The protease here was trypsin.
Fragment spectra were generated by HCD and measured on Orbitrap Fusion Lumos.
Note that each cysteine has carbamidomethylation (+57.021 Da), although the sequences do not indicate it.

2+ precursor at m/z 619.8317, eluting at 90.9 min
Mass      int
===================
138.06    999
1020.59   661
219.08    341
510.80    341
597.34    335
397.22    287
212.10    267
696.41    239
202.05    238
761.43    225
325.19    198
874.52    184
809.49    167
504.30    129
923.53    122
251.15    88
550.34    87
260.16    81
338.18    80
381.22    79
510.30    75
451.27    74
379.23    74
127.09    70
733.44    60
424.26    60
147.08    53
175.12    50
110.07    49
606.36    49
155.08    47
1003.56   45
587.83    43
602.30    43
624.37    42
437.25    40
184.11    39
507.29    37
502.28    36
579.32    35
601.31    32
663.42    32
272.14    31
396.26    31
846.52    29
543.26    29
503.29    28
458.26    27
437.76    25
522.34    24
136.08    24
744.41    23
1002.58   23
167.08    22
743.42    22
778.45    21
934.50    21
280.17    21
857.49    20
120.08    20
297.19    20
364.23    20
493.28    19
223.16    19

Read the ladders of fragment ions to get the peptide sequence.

The precursor at m/z 619.8317 with charge 2+ has a neutral mass of 1237.649 Da.

y series from the C-terminal end, starting value H2O + H+ (19.018):
y1 147.08: +128.06 = Q
y2 260.16: +113.08 = L/I
y3 397.22: +137.06 = H
y4 510.30: +113.08 = L/I
y5 597.34: +87.04 = S
y6 696.41: +99.07 = V
y7 809.49: +113.08 = L/I
y8 923.53: +114.04 = N
y9 1020.59: +97.06 = P
From the last y ion to the whole peptide (MH+): 218.07 = possibly A + M(+15.99), or M + S (order not shown)

b series | from N-terminus | start H+ (1.007):
b2 219.08: +218.07 = possibly A + M(+15.99), or M + S (order not shown)
b? 543.26: +324.18 = a stretch that the mass alone does not identify

These steps get as far as <218.07>PNLVSLHLQ, leaving the gaps open. I and L are not distinguished.

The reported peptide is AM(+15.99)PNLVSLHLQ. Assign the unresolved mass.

218.07 = AM(+15.99) (calculated 218.073)
Total: 1237.649 Da calculated, 1237.649 Da from the precursor.

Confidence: 0.99
Peaks accounted for: y(9) at 1020.59, b(2) at 219.08, y(9)^2 at 510.80, y(5) at 597.34, y(3) at 397.22, internal PN at 212.10, y(6) at 696.41, internal PNL at 325.19, y(7) at 809.49, y(8) at 923.53, internal LH at 251.15, y(2) at 260.16, internal SLH at 338.18, y(4) at 510.30, internal SLHL at 451.27, internal PNLV at 424.26, y(1) at 147.08, imm H at 110.07, b(2)-CH4SO at 155.08, y(9)-NH3 at 1003.56, precursor-CH4SO^2 at 587.83, internal PNLVSL at 624.37, internal VSLH at 437.25, internal PN-CO at 184.11, y(9)-NH3^2 at 502.28, y(5)-H2O at 579.32, b(5) at 543.26, y(9)-H2O at 1002.58, b(8)-CH4SO at 778.45, internal LHL at 364.23, y(4)-NH3 at 493.28, internal LH-CO at 223.16